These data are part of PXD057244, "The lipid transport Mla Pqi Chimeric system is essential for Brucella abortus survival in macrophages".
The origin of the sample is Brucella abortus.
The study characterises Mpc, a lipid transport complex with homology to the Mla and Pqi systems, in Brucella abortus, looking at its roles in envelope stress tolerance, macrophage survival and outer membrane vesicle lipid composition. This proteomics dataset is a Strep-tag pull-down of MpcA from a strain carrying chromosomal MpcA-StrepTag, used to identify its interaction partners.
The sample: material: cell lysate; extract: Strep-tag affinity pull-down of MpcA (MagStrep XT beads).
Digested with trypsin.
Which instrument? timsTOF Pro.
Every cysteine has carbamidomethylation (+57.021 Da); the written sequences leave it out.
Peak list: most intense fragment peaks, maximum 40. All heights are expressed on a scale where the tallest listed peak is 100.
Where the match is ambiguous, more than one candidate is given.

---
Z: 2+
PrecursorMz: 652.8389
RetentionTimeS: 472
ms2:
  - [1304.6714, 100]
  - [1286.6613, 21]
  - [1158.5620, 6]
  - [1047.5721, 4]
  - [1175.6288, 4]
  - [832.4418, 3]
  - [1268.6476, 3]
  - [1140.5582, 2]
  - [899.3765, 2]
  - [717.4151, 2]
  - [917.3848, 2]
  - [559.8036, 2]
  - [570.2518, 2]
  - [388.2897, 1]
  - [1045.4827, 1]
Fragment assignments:
- y3 +KIK, 388.2897
- y6 +EAE, 717.4151
- y7 +D, 832.4418
- y9 +SK, 1047.5721
- y10++ +A, 559.8036
- y11 +G, 1175.6288
- b9, 917.3848
- b10 +K, 1045.4827
- b11 +I, 1158.5620
- b6-H2O, 570.2518
- b9-H2O, 899.3765
- b11-H2O, 1140.5582
- parent, 1304.6714
Match: EGASKDEAEKIK
Confidence in the match: very high, 99%
Other candidates: none close
Modified residues: none
Molecular formula: C54H93N15O22
Calculated monoisotopic mass: 1303.6620 Da
Precursor error: +1.0 ppm
Matched intensity: 84%
Backbone bonds with an ion: 8 of 11
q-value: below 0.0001
Protein match: Large ribosomal subunit protein bL12 (rplL, P0A470)
Species: Brucella abortus
Order not fixed by the main ion series: S4-K5, E7-E9